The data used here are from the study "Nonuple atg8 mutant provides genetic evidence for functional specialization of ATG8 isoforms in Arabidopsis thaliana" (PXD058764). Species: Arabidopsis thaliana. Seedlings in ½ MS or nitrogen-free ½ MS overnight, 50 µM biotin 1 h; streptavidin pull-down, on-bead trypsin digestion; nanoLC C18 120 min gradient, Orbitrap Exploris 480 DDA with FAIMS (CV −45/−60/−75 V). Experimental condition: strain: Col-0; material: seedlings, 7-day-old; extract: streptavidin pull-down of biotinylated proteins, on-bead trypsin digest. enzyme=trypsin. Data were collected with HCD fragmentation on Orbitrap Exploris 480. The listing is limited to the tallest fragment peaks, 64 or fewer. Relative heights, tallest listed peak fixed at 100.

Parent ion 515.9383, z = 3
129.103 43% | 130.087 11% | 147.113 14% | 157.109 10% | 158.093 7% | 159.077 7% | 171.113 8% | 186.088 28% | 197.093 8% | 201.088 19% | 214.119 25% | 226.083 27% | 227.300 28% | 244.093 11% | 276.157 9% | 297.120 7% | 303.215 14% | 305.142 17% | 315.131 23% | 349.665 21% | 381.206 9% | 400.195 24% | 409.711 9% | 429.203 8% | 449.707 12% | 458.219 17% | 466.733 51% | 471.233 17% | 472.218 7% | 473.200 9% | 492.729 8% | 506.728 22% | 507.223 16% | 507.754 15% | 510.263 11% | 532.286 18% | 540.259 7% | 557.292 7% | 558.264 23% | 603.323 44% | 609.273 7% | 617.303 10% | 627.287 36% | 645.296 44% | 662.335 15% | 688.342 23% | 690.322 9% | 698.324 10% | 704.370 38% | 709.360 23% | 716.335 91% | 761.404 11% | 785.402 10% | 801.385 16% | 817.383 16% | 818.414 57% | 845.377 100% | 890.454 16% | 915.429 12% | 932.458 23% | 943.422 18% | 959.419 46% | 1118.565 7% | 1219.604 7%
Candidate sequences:
#1 KPTTEVEVKEEEK	0.90
Modifications: none | Theoretical neutral mass: 1544.7934 Da | Precursor error: -0.2 ppm | Intensity explained: 15% | Protein: Dehydrin ERD14 (ERD14, P42763) | Residues: 103-115 | Observed mass: 1544.793 Da
Fragment annotation:
129.103 43% [y1-H2O] | 130.087 11% [y1-NH3] | 147.113 14% [y1] | 157.109 10% [none] | 158.093 7% [none] | 159.077 7% [none] | 171.113 8% [none] | 186.088 28% [none] | 197.093 8% [none] | 201.088 19% [none] | 214.119 25% [none] | 226.083 27% [none] | 227.300 28% [none] | 244.093 11% [none] | 276.157 9% [y2] | 297.120 7% [none] | 303.215 14% [none] | 305.142 17% [none] | 315.131 23% [none] | 349.665 21% [none] | 381.206 9% [y6²⁺] | 400.195 24% [none] | 409.711 9% [none] | 429.203 8% [none] | 449.707 12% [none] | 458.219 17% [none] | 466.733 51% [none] | 471.233 17% [none] | 472.218 7% [none] | 473.200 9% [none] | 492.729 8% [none] | 506.728 22% [none] | 507.223 16% [none] | 507.754 15% [none] | 510.263 11% [parent-NH3³⁺] | 532.286 18% [none] | 540.259 7% [b5-NH3] | 557.292 7% [b5] | 558.264 23% [none] | 603.323 44% [none] | 609.273 7% [none] | 617.303 10% [none] | 627.287 36% [none] | 645.296 44% [none] | 662.335 15% [y5] | 688.342 23% [none] | 690.322 9% [none] | 698.324 10% [none] | 704.370 38% [none] | 709.360 23% [y12²⁺] | 716.335 91% [none] | 761.404 11% [y6] | 785.402 10% [b7] | 801.385 16% [none] | 817.383 16% [none] | 818.414 57% [none] | 845.377 100% [none] | 890.454 16% [y7] | 915.429 12% [none] | 932.458 23% [none] | 943.422 18% [none] | 959.419 46% [none] | 1118.565 7% [y9] | 1219.604 7% [y10]